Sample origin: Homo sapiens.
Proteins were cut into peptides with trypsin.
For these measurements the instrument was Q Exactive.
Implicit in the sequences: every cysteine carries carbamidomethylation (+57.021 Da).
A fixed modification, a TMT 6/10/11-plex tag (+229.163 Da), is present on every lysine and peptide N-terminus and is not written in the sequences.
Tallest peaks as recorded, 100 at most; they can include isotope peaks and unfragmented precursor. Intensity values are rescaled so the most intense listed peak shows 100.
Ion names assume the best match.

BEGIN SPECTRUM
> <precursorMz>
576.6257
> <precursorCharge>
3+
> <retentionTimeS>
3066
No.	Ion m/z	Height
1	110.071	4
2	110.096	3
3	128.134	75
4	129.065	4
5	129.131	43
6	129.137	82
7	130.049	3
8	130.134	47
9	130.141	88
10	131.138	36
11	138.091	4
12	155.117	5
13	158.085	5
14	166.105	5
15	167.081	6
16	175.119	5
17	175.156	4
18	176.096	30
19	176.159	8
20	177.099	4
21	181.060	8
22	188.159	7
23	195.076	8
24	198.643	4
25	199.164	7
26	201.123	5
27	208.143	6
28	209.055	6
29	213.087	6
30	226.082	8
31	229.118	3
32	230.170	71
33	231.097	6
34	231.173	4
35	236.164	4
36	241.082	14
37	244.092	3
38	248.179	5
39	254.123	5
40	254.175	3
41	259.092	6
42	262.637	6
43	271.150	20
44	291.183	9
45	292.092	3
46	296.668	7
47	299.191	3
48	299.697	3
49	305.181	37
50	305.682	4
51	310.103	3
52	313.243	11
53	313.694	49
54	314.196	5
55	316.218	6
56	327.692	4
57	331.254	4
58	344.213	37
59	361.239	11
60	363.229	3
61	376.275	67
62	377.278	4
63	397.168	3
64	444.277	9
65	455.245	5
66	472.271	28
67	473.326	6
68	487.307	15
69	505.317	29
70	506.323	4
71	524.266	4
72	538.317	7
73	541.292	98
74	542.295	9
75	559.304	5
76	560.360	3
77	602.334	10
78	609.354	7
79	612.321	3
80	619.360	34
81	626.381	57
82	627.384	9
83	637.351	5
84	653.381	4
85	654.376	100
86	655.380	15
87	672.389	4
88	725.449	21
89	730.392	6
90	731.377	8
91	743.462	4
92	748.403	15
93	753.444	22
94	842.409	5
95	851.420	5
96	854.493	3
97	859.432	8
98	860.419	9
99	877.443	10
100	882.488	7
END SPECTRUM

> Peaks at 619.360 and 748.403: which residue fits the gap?
The residue matching the gap of 129.043 is glutamate (E), residue mass 129.043.

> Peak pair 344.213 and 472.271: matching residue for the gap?
Gap of 128.058 observed, consistent with residue mass 128.059 for glutamine (Q).

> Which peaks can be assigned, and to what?
376.275 -> y1 | 505.317 -> y2 | 619.360 -> y3 | 748.403 -> y4 | 877.443 -> y5 | 344.213 -> b1 | 472.271 -> b2 | 851.420 -> b5 | 487.307 -> y2-H2O | 602.334 -> y3-NH3 | 730.392 -> y4-H2O | 731.377 -> y4-NH3 | 859.432 -> y5-H2O | 860.419 -> y5-NH3 | 455.245 -> b2-NH3 | 541.292 -> b3-H3PO4 | 654.376 -> b4-H3PO4 | 753.444 -> b5-H3PO4 | 882.488 -> b6-H3PO4 | 316.218 -> a1 | 444.277 -> a2 | 201.123 -> VE-CO internal | 226.082 -> EN-H2O internal | 229.118 -> VE internal | 231.097 -> EE-CO internal | 241.082 -> EE-H2O internal | 244.092 -> EN internal | 259.092 -> EE internal | 230.170 -> tag ion | 128.134 -> tag reporter | 129.131 -> tag reporter | 129.137 -> tag reporter | 130.134 -> tag reporter | 130.141 -> tag reporter | 131.138 -> tag reporter | 231.173 -> tag ion 13C | 377.278 -> y1 13C | 506.323 -> y2 13C | 542.295 -> b3-H3PO4 13C | 655.380 -> b4-H3PO4 13C

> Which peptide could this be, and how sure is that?
NQS[+79.9663]LVEENEK (confident)

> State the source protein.
Chromosome-associated kinesin KIF4A (KIF4A, O95239), residues 392 to 401; the same sequence is also encoded elsewhere (other genes: 1).